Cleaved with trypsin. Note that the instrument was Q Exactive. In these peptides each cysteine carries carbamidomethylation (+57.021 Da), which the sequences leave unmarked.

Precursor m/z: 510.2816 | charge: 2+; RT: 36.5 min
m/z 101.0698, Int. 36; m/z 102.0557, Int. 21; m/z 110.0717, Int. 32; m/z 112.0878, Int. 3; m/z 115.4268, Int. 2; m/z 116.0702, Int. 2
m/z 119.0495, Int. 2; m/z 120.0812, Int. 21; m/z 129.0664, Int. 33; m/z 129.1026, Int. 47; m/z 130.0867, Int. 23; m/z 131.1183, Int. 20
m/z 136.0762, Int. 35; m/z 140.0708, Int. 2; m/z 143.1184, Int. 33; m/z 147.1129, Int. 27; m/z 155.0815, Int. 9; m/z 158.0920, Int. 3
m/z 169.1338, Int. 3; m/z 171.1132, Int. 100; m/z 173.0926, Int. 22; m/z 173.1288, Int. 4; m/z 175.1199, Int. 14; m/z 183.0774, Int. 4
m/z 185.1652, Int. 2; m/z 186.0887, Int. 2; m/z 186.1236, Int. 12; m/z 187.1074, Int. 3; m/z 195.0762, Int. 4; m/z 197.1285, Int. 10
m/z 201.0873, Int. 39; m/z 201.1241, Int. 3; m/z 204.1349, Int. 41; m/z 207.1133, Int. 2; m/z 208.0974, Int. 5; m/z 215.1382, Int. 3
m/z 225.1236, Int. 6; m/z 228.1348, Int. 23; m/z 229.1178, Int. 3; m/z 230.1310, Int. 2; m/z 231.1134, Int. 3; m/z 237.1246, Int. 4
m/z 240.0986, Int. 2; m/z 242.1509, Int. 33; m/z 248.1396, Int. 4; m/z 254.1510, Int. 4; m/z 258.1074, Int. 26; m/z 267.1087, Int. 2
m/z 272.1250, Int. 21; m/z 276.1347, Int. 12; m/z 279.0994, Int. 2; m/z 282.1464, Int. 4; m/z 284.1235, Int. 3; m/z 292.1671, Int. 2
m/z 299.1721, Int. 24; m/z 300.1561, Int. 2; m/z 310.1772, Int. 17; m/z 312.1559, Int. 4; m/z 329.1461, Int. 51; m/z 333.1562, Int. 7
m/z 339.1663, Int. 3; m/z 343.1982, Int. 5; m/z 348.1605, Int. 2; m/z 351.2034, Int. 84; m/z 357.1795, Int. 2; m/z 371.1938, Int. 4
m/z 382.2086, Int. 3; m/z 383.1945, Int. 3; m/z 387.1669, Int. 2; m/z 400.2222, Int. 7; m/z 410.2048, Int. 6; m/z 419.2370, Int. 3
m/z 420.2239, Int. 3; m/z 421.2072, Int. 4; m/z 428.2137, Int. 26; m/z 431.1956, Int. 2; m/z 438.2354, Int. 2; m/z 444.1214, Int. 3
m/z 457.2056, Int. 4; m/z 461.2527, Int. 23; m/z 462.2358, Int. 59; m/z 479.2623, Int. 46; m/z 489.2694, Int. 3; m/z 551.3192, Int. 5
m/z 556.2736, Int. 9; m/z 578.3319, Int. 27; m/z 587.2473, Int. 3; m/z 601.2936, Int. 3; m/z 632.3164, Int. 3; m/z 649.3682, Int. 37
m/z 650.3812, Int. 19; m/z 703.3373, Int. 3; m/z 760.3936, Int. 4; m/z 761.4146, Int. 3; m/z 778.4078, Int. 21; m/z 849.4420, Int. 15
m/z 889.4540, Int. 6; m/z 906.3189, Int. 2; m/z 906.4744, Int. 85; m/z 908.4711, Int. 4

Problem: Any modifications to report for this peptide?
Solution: No, none to report.

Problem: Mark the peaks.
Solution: 101.0698: imm. Q, 102.0557: imm. E, 120.0812: imm. F, 129.0664: internal-GA, 129.1026: y1-H2O, 130.0867: y1-NH3, 143.1184: a2, 147.1129: y1, 171.1132: b2, 173.0926: internal-AE-CO, 183.0774: internal-AE-H2O, 186.1236: y2-H2O, 187.1074: y2-NH3, 201.0873: internal-AE, 204.1349: y2, 228.1348: internal-VQ, 240.0986: internal-GAE-H2O, 242.1509: b3, 248.1396: internal-QF-CO, 258.1074: internal-GAE, 272.1250: internal-AEA, 276.1347: internal-QF, 282.1464: internal-EAV-H2O, 299.1721: internal-AVQ, 300.1561: internal-EAV, 329.1461: internal-GAEA, 333.1562: internal-QFG, 343.1982: a4, 351.2034: y3, 371.1938: b4, 428.2137: internal-EAVQ, 461.2527: y4-H2O, 462.2358: y4-NH3, 479.2623: y4, 578.3319: y5, 649.3682: y6, 760.3936: y7-H2O, 778.4078: y7, 849.4420: y8, 906.4744: y9

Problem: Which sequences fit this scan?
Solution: IGAEAVQFGK [0.99]

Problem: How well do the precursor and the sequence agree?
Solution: The m/z calculates to 510.2796, so the error is +3.8 ppm.

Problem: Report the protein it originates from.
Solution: Alcohol dehydrogenase iron-type/glycerol dehydrogenase GldA domain-containing protein (HMPREF9195_00944, A0AA87NMD1, Treponema medium), residues 22 to 31.

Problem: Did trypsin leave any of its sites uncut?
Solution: No.

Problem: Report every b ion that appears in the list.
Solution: b2, b3 and b4.